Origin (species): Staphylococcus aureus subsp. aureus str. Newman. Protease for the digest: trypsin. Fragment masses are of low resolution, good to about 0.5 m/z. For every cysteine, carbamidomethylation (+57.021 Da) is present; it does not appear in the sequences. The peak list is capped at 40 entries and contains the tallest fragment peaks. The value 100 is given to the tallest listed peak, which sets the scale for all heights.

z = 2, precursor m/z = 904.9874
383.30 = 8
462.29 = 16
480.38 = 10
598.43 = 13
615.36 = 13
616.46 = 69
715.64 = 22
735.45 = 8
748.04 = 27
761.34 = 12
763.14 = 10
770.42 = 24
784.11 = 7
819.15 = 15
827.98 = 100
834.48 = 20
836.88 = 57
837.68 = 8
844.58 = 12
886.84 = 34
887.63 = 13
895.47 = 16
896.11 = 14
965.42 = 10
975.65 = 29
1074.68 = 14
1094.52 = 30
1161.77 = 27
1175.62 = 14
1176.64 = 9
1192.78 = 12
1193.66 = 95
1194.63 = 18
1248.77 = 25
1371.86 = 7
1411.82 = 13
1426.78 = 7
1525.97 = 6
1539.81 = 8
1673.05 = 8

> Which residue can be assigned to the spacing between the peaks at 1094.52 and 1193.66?
The gap equals 99.14 and corresponds to valine (V), which has a residue mass of 99.07.

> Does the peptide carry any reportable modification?
Yes. Modification list: a heavy SILAC label on K1, a heavy SILAC label on K12 and a heavy SILAC label on K15.

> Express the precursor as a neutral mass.
The m/z less the proton mass (1.00728), all multiplied by 2, is 1807.960 Da.

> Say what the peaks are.
383.30 = y3, 616.46 = y5, 715.64 = y6, 844.58 = y7, 975.65 = y8, 1074.68 = y9, 1161.77 = y10, 1248.77 = y11, 1411.82 = y12, 1525.97 = y13, 1673.05 = y14, 836.88 = y14^2+, 735.45 = b6, 834.48 = b7, 965.42 = b8, 1094.52 = b9, 1193.66 = b10, 1426.78 = b12, 1539.81 = b13, 770.42 = b13^2+, 598.43 = y5-H2O, 1175.62 = b10-H2O, 827.98 = b14^2+ or y14-H2O^2+, 896.11 = precursor-H2O^2+, 1194.63 = b10 iso1

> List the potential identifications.
#1 K(+8.01)FNYSSVMEVPK(+8.01)IDK(+8.01) (secure)

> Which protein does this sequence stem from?
Large ribosomal subunit protein uL5 (rplE, A6QJ80), residues 19 to 33.

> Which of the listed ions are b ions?
b6, b7, b8, b9, b10, b12 and b13.

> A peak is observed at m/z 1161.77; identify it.
The peak at m/z 1161.77 comes from y10, that is, the last 10 residues (SVMEVPKIDK), charge 1+.